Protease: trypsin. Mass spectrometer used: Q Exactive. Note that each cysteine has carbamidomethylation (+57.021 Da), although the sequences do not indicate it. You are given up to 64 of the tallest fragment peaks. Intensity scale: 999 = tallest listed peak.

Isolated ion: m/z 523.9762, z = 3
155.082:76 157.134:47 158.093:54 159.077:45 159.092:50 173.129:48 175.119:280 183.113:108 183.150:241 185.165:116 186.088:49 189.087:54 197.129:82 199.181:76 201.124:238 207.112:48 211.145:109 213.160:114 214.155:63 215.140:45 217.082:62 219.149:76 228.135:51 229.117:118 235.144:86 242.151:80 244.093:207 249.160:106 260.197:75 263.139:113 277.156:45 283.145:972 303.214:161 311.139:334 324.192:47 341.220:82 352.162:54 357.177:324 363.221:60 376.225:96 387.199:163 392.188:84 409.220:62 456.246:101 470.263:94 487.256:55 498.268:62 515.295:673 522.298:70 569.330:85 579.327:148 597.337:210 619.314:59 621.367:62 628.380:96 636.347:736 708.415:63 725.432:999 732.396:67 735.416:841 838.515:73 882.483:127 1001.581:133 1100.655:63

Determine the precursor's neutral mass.
Mass (neutral) 1568.907 Da, computed as (m/z − 1.00728) × 3.

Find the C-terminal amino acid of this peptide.
That is lysine (K).

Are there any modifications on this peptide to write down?
No modifications to list.

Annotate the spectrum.
y2 +RK 303.214; y4 +PD 515.295; y5 +L 628.380; y6 +P 725.432; y6 2+ 363.221; y7 +I 838.515; y8 +Y 1001.581; y9 +V 1100.655; b2 +LD 229.117; b3 +Q 357.177; b4 +L 470.263; b5 +V 569.330; b6 +Y 732.396; y4-NH3 498.268; a2 201.124; QLV internal 341.220; LVY internal 376.225; DQLV internal 456.246; PLPDR internal 579.327

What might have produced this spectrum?
#1 LDQLVYIPLPDRK	secure

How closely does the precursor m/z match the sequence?
Since the calculated m/z is 523.9715, the error works out to +9.0 ppm.

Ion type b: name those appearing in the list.
b2, b3, b4, b5 and b6.